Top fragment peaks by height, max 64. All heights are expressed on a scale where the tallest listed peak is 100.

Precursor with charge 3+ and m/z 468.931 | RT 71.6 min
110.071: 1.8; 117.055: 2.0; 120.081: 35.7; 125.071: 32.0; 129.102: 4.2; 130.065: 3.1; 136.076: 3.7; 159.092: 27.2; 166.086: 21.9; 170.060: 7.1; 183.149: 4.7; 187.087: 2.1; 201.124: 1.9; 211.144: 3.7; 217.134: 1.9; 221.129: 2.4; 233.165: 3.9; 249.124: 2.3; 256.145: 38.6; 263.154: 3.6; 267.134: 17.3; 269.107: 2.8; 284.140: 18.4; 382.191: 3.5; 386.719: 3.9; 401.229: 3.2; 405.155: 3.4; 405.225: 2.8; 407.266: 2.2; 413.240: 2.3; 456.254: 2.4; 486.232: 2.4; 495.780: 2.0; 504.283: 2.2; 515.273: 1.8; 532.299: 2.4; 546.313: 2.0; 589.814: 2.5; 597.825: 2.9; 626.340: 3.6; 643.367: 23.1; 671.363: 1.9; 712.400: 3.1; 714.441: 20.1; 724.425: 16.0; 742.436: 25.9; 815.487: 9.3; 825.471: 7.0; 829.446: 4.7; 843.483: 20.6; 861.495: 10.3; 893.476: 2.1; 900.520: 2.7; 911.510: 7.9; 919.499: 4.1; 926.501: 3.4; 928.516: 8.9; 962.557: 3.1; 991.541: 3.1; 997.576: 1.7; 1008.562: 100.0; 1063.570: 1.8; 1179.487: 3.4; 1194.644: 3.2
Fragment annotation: y8 1008.562, internal PW-CO 256.145, immonium F 120.081, immonium W 159.092, internal PFRNKV 742.436, internal PFRNK 643.367, y1 166.086, internal PW 284.140, y2 267.134, y7 911.510, a2 183.149, b2 211.144, internal PFR 401.229, y9 1194.644, y8-NH3 991.541, y9²⁺ 597.825, y2-H2O 249.124, b7-H2O 893.476, internal FRNK 546.313, y8-H2O²⁺ 495.780, internal VT 201.124, internal PFRN 515.273
Possible peptides:
- LPWPFRNKVTF | 0.99
PTMs: none
Molecular formula: C70H101N17O14
Share of listed intensity explained: 61%
Cleavages seen: 5 of 10
Taxon: Homo sapiens
Observed mass: 1403.771 Da

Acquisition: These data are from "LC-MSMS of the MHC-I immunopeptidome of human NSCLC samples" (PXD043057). The specimen is from Homo sapiens. Sample conditions: material: lung tumor tissue; clinical group: non-small cell lung carcinoma; extract: MHC class I immunoprecipitation (W6/32), eluted peptides. No protease was used to prepare these peptides. The mass spectrometer was orbitrap.